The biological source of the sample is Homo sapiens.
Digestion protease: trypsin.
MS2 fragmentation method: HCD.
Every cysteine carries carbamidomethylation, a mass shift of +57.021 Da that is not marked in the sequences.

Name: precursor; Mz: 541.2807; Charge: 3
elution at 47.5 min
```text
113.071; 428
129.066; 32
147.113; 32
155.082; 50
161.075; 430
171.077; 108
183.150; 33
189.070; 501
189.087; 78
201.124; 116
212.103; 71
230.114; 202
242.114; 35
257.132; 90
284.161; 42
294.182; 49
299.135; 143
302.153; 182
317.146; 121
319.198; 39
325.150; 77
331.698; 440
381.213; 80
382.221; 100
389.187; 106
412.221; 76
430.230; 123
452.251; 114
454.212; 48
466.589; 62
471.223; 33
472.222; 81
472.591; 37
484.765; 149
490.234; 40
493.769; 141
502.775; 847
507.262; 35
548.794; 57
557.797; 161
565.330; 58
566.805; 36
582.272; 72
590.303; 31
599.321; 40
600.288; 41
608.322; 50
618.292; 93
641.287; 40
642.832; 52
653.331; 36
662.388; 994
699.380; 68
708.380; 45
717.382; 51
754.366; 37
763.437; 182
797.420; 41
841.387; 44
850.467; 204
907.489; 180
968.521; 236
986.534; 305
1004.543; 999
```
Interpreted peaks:
- y1 +K, 147.113
- y2 +F, 294.182
- y3 +S, 381.213
- y4 +A, 452.251
- y5 +L, 565.330
- y6 +P, 662.388
- y6++, 331.698
- y7 +T, 763.437
- y7++, 382.221
- y8 +S, 850.467
- y9 +G, 907.489
- y10 +P, 1004.543
- y10++, 502.775
- y11++ +Q, 566.805
- y14++ +IST, 717.382
- b2 +GM, 189.070
- b3 +I, 302.153
- b4 +S, 389.187
- b5 +T, 490.234
- b6 +Q, 618.292
- y10-H2O, 986.534
- y10-H2O++, 493.769
- y11-H2O++, 557.797
- y12-H2O++, 608.322
- y14-H2O++, 708.380
- b5-H2O, 472.222
- b6-H2O, 600.288
- b9-H2O, 841.387
- a2, 161.075
- int. PG, 155.082
- int. ST-H2O, 171.077
- int. ST, 189.087
- int. IS, 201.124
- int. TQ-H2O, 212.103
- int. TQ, 230.114
- int. PGS, 242.114
- int. STQ-H2O, 299.135
- int. STQ, 317.146
- int. ISTQ, 430.230
Top hit: GMISTQPGSTPLASFK (0.99)
Monoisotopic mass: 1620.8181 Da
Error: +1.3 ppm
Order not fixed by the main ion series: G1-M2